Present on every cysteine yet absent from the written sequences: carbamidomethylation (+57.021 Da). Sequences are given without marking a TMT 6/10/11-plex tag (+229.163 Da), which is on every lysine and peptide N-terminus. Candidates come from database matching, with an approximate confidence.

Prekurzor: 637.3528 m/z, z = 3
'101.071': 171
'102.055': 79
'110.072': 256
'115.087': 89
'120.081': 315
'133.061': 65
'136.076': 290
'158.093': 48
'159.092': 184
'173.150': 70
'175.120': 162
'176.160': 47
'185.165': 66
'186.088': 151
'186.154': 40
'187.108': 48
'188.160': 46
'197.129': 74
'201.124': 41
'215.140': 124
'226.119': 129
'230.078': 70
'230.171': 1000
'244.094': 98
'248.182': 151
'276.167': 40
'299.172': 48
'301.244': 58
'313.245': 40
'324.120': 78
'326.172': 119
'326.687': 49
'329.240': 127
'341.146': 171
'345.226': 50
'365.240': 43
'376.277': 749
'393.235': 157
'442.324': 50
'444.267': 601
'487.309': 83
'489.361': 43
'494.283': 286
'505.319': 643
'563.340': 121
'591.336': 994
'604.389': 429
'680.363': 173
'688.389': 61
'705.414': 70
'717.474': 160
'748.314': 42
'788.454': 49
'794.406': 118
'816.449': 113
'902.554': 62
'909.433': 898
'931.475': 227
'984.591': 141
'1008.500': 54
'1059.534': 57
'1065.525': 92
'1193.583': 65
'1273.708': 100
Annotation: 101.071 immonium Q | 102.055 immonium E | 136.076 immonium Y | 158.093 internal GQ-CO | 159.092 immonium W | 186.088 internal GQ | 230.078 internal ND | 230.171 tag ion | 299.172 internal GQL | 365.240 a_1 | 376.277 y_1 | 393.235 b_1 | 487.309 y_2-H2O | 494.283 b_2 | 505.319 y_2 | 604.389 y_3 | 680.363 b_3 | 717.474 y_4 | 794.406 b_4 | 902.554 y_6 | 909.433 b_5 | 984.591 y_7-NH3 | 1008.500 b_6 | 1065.525 b_7 | 1193.583 b_8
Top candidate: YTWNDVGQLVEK - 99%
Elemental formula: C82[13C]8H138N18[15N]2O25; Error: +0.8 ppm; Intensity explained: 55%; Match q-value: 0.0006; Protein: Glycogen debranching enzyme (AGL, P35573); Protein's organism: Homo sapiens; Observed mass: 1909.037 Da; Order taken from the database: none

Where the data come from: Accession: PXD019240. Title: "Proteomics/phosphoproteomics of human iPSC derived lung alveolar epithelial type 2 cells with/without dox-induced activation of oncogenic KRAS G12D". The biological source of the sample is Homo sapiens. Conditions of this sample: strain: iPSC line with NKX2-1 GFP and SFTPC tdTomato reporters; material: iPSC-derived alveolar epithelial type 2 cells; genotype: doxycycline-inducible KRAS G12D in AAVS1; extract: whole proteome; tmt mix: doxycycline vs vehicle. Cleavage enzyme: trypsin. The measurements were made on Q Exactive HF-X. Fragment m/z values are singly charged equivalents where a charge could be assigned, and as recorded otherwise.